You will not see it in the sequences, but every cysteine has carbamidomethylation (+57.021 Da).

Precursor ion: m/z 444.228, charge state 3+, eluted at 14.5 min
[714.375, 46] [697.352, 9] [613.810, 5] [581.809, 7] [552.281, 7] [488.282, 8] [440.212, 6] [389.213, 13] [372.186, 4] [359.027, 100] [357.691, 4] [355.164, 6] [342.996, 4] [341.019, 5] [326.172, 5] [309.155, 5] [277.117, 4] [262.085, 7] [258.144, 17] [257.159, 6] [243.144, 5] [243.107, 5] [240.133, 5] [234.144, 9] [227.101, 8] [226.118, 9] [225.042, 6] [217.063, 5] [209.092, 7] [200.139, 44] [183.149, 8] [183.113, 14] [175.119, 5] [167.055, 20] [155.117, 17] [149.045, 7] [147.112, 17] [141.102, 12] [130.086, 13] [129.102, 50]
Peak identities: 147.112 y1, 389.213 y3, 488.282 y4, 552.281 y9^2, 309.155 b5^2, 714.375 b6, 357.691 b6^2, 129.102 y1-18, 130.086 y1-17, 257.159 y2-18, 258.144 y2-17, 372.186 y3-17, 697.352 y6-17, 200.139 a2, 326.172 internal-PEV, 440.212 internal-PEVN
Rank 1: NIM[Oxidation]NKPEVNQK
Assignment confidence: high
Close rivals: none
Elemental formula: C55H95N17O19S; Calculated mass: 1329.6711 Da; Intensity explained: 48%; Cleavages seen: 6 of 10; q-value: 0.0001; Protein's organism: Mus musculus; Measured neutral mass: 1329.662 Da; Order not shown by the fragments: N1-I2, M3-K5, N9-Q10

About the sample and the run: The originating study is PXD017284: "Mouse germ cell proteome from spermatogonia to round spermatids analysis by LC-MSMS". The sample material stems from Mus musculus. Conditions of this sample: material: male germ cells; fraction: fraction 2. Proteolysis was carried out with trypsin. Instrument = Q Exactive HF; fragmentation = HCD.